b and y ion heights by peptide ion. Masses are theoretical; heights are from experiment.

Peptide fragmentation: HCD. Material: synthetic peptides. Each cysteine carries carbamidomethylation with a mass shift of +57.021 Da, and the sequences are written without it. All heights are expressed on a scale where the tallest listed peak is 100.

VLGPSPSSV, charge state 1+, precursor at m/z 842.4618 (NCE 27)
270.18  1 = b3
367.23  1 = b4
389.20  62 = y4
454.27  15 = b5
476.24  4 = y5
551.32  3 = b6
573.29  29 = y6
630.31  100 = y7
638.35  11 = b7
725.38  9 = b8
743.39  13 = y8

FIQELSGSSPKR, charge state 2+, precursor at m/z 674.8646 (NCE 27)
175.12  14 = y1
261.16  23 = b2
389.22  26 = b3
400.27  12 = y3
416.24  2 = y8 2+
487.30  10 = y4
518.26  39 = b4
544.79  65 = y10 2+
574.33  9 = y5
601.33  14 = y11 2+
631.34  54 = b5
718.38  100 = y7
831.47  43 = y8
862.43  2 = b8
960.51  46 = y9
1088.57  43 = y10

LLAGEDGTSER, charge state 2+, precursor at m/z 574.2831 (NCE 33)
175.12  7 = y1
227.18  45 = b2
298.21  5 = b3
304.16  1 = y2
391.19  5 = y3
461.20  3 = y9 2+
492.24  3 = y4
517.74  2 = y10 2+
549.26  30 = y5
664.29  22 = y6
793.33  8 = y7
850.35  43 = y8
921.39  100 = y9
1034.47  7 = y10

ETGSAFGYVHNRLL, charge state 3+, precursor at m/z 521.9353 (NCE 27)
132.10  2 = y1
231.10  6 = b2
326.70  8 = y5 2+
376.23  7 = y6 2+
401.29  2 = y3
457.76  6 = y7 2+
486.27  57 = y8 2+
515.33  11 = y4
559.81  100 = y9 2+
595.33  68 = y10 2+
638.84  19 = y11 2+
652.39  23 = y5
667.35  56 = y12 2+
717.88  5 = y13 2+
751.46  8 = y6
914.52  2 = y7
971.54  6 = y8

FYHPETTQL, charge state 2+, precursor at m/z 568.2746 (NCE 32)
132.10  33 = y1
260.16  6 = y2
273.13  1 = b4 2+
311.14  4 = b2
337.65  4 = b5 2+
388.17  3 = b6 2+
438.70  2 = b7 2+
448.20  100 = b3
545.25  2 = b4
674.29  19 = b5
688.35  1 = y6
775.34  23 = b6
876.39  13 = b7
1004.45  10 = b8

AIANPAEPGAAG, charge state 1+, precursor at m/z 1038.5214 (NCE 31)
185.13  12 = b2
256.17  7 = b3
370.21  22 = b4
372.19  100 = y5
467.26  8 = b5
501.23  7 = y6
538.30  15 = b6
667.34  35 = b7
669.32  25 = y8
783.36  2 = y9
892.45  5 = b10
963.49  3 = b11

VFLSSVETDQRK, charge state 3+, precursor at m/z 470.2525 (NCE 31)
147.11  35 = y1
247.14  47 = b2
303.21  8 = y2
388.70  14 = y6 2+
431.27  81 = y3
438.23  24 = y7 2+
481.75  40 = y8 2+
525.26  100 = y9 2+
534.29  5 = b5
546.30  29 = y4
581.81  83 = y10 2+
647.35  55 = y5
655.34  35 = y11 2+
776.39  79 = y6
875.46  20 = y7
962.49  25 = y8
1049.52  36 = y9

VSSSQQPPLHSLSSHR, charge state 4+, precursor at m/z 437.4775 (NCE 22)
187.11  8 = b2
377.54  10 = y10 3+
399.21  1 = y3
412.21  2 = y7 2+
462.91  3 = y12 3+
486.24  6 = y4
489.23  5 = b5
491.92  4 = y13 3+
517.28  15 = y9 2+
520.93  7 = y14 3+
549.94  7 = y15 3+
565.81  100 = y10 2+
599.33  1 = y5
617.29  2 = b6
629.84  5 = y11 2+
686.36  3 = y6
693.87  2 = y12 2+
737.38  5 = y13 2+

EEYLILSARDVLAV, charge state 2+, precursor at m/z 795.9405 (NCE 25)
118.09  14 = y1
189.12  52 = y2
259.09  31 = b2
302.21  21 = y3
422.16  48 = b3
535.24  52 = b4
538.29  10 = b9 2+
595.81  21 = b10 2+
645.34  41 = b11 2+
648.32  38 = b5
672.40  14 = y6
701.88  10 = b12 2+
737.40  45 = b13 2+
743.44  28 = y7
761.41  14 = b6
830.47  76 = y8
943.56  100 = y9
1056.64  62 = y10
1169.73  17 = y11
1190.61  14 = b10
1289.67  48 = b11
1402.76  38 = b12